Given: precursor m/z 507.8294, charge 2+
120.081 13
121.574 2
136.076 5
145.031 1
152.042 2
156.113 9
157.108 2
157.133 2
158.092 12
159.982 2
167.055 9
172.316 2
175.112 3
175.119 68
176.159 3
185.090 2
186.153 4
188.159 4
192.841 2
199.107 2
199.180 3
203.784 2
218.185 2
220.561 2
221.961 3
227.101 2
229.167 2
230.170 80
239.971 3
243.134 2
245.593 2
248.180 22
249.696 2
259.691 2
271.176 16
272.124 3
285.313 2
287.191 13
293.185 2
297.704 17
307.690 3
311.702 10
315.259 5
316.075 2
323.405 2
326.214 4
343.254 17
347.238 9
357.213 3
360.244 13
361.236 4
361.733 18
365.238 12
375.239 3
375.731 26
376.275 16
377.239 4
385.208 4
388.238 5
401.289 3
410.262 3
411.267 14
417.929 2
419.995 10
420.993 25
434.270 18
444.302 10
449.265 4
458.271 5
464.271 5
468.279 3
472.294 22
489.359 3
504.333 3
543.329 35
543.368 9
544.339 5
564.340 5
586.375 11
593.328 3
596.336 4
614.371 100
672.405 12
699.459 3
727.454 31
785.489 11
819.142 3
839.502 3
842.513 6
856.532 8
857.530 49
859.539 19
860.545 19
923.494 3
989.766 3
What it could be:
- (+229.16)-LEAAILR (prob. 90%)
Modified residues: a TMT 6/10/11-plex tag on the N-terminus | Bonds covered: 6 of 6 | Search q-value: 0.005 | Protein match: Envoplakin (EVPL, Q92817) | Taxon: Homo sapiens | Neutral mass: 1013.644 Da
Identified fragments: 157.108 = y1-H2O; 158.092 = y1-NH3; 175.119 = y1; 230.170 = tag ion; 271.176 = y2-NH3; 272.124 = int. EAA; 315.259 = a1; 343.254 = b1; 385.208 = int. EAAI; 401.289 = y3; 444.302 = a2; 472.294 = b2; 543.329 = b3; 586.375 = a4; 614.371 = b4; 672.405 = y6; 699.459 = a5; 727.454 = b5

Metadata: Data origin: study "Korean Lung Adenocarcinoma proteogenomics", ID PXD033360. Sample source (organism): Homo sapiens. Conditions of this sample: material: lung tissue; clinical group: never-smoker lung adenocarcinoma without EGFR or ALK alteration; extract: tryptic peptides, high-pH reversed-phase fraction, global proteome; fraction: 5. Digest: trypsin. Fragment spectra were generated by HCD and measured on Q Exactive.